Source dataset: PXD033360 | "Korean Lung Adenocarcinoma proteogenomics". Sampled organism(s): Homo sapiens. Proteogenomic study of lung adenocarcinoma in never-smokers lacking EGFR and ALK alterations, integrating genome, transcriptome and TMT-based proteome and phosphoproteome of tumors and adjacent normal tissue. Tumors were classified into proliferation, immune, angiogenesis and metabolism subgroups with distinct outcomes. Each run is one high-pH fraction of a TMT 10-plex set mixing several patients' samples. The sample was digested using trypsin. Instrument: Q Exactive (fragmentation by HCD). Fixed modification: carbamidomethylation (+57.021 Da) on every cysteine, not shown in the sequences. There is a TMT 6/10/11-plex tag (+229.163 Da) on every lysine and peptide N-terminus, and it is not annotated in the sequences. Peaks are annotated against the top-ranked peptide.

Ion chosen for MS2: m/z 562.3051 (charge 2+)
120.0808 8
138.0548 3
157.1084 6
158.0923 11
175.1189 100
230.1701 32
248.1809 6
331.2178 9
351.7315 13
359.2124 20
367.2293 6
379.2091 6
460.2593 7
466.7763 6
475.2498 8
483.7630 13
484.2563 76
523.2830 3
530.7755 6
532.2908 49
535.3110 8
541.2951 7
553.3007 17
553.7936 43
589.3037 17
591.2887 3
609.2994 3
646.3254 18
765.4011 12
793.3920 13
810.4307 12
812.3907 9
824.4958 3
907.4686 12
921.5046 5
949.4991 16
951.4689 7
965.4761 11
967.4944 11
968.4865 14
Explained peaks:
175.1189 → y1
553.7936 → prec-NH3++
230.1701 → whole tag
359.2124 → b1
646.3254 → b4
589.3037 → b3
553.3007 → prec-H2O++
949.4991 → b6
793.3920 → b5
765.4011 → y6
158.0923 → y1-NH3
331.2178 → y2
475.2498 → b6++
120.0808 → imm F
535.3110 → y4
460.2593 → b2
157.1084 → y1-H2O
921.5046 → a6
Best match: ETEGFRR
Estimated probability: 0.98
Organism: Homo sapiens
Precursor neutral mass: 1122.596 Da